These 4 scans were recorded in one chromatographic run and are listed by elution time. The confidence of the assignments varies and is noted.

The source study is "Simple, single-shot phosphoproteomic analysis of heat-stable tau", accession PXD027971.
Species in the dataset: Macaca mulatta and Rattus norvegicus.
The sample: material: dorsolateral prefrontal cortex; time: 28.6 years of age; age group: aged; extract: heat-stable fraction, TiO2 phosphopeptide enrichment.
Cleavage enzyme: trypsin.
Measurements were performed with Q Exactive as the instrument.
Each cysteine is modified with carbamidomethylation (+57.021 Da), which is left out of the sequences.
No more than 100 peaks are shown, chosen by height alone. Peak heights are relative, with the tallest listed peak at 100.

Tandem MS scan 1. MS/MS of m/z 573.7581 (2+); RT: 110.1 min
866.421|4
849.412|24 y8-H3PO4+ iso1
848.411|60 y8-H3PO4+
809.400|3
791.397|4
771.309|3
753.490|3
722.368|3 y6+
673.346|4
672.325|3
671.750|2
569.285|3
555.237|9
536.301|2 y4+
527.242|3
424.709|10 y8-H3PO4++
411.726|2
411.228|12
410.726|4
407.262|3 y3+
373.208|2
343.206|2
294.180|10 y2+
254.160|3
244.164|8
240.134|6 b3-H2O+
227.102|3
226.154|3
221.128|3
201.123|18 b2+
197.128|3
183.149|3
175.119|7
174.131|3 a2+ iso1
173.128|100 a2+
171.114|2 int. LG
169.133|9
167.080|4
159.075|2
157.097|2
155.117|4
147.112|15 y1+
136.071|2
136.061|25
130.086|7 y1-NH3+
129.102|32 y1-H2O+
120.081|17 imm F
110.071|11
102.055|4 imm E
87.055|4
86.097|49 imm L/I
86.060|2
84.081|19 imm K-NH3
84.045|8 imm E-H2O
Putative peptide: SLGS(ph)ADELFK
Probability: 0.95
Modified residues: phosphorylation on S4; Molecular formula: C47H76N11O20P; Intensity explained: 71%; Bond coverage: 6 of 9

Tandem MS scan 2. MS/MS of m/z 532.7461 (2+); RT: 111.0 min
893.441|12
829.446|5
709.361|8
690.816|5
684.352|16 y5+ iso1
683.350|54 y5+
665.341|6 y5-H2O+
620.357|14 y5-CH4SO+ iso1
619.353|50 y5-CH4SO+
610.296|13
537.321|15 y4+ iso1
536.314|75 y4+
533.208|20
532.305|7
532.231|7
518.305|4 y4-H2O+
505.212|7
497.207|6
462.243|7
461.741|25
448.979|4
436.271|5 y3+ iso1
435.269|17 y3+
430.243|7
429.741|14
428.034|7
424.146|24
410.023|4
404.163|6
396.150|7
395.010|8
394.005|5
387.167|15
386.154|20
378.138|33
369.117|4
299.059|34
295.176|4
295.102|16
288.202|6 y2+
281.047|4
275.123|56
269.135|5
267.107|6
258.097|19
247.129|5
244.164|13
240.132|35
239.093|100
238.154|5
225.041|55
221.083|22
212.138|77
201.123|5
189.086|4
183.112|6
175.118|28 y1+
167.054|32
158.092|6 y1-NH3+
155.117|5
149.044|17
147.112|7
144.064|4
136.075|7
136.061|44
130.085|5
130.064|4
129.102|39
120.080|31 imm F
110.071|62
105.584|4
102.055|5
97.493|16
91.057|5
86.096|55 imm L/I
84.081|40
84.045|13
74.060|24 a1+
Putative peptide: TS(ph)LM(ox)TFLR
Probability: 0.80
Lower-ranked matches: T(ph)SLM(ox)TFLR (confidence 0.20)
Too few site-determining ions to place the modification firmly.

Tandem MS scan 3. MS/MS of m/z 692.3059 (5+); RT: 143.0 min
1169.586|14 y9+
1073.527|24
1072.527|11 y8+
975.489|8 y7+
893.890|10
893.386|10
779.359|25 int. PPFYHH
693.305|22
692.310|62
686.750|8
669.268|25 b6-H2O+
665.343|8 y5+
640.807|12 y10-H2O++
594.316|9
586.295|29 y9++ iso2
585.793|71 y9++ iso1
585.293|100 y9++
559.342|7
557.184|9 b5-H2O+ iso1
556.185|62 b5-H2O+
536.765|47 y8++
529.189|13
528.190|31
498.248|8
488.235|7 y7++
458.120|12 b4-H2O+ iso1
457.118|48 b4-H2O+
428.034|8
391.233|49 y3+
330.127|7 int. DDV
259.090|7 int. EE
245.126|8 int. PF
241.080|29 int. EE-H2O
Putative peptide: EDDDVIVNKPHVS(ph)DEEEEEPPFYHHPFK
Probability: 0.60

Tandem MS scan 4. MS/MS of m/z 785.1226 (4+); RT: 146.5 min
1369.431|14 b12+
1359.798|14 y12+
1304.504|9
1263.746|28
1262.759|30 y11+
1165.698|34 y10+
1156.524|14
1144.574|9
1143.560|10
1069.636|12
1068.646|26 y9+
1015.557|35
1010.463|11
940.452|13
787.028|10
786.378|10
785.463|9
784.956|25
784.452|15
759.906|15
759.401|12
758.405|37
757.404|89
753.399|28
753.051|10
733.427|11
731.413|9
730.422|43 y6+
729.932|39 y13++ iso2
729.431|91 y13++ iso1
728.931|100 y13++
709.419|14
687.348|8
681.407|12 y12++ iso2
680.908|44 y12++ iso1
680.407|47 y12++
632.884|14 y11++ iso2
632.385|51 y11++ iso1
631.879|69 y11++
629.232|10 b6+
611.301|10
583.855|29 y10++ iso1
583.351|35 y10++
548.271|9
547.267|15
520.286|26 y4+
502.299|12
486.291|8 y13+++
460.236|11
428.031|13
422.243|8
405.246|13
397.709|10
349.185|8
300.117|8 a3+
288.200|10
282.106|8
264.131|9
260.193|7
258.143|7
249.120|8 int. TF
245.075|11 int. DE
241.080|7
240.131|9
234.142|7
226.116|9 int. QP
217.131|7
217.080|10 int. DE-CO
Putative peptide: DDPSDVT(ph)DEDEALAQPPPPPKLPLPTFR
Probability: 0.55
Lower-ranked matches: DDPS(ph)DVTDEDEALAQPPPPPKLPLPTFR (confidence 0.30)
Too few site-determining ions to place the modification firmly.